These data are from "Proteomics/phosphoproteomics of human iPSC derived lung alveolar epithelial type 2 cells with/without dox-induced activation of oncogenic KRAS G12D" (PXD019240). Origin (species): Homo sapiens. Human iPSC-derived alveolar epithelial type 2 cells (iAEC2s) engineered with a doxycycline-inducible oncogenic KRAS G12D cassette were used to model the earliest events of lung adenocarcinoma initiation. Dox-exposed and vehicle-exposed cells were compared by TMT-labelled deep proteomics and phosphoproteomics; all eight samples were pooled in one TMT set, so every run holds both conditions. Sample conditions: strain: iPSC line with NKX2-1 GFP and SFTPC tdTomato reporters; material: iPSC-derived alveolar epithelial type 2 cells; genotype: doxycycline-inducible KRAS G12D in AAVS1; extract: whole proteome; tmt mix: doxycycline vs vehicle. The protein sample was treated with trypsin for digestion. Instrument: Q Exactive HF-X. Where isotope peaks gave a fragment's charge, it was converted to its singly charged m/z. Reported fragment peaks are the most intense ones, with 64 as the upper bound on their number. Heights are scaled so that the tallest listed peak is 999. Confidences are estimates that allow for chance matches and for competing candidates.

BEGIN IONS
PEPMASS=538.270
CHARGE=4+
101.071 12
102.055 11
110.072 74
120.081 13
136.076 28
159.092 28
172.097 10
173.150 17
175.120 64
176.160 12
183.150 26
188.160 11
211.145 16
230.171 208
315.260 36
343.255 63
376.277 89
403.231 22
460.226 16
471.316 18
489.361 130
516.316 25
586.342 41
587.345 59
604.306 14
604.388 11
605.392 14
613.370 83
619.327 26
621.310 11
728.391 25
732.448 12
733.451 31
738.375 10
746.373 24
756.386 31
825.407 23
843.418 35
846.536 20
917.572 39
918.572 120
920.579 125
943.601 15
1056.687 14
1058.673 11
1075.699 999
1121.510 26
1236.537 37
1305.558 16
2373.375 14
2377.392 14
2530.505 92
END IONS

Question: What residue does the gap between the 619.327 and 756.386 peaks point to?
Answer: Spacing 137.059 -> histidine (H), residue mass 137.059.

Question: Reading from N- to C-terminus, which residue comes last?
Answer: Arginine (R).

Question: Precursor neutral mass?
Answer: It comes to 2149.051 Da, via (m/z − 1.00728) × 4.

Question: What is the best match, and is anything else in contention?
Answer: [+229.1629]-SQSSHSYDDSTLPLIDR
Estimated probability: 0.99

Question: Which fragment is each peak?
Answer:
- 175.12: y1
- 403.23: y3
- 516.32: y4
- 613.37: y5
- 619.33: b4
- 756.39: b5
- 843.42: b6
- 1121.51: b8
- 1236.54: b9
- 738.38: b5-H2O
- 825.41: b6-H2O
- 1305.56: b10-H2O
- 728.39: a5
- 101.07: imm Q
- 110.07: imm H
- 136.08: imm Y
- 230.17: whole tag

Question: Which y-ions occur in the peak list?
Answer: y1, y3, y4 and y5.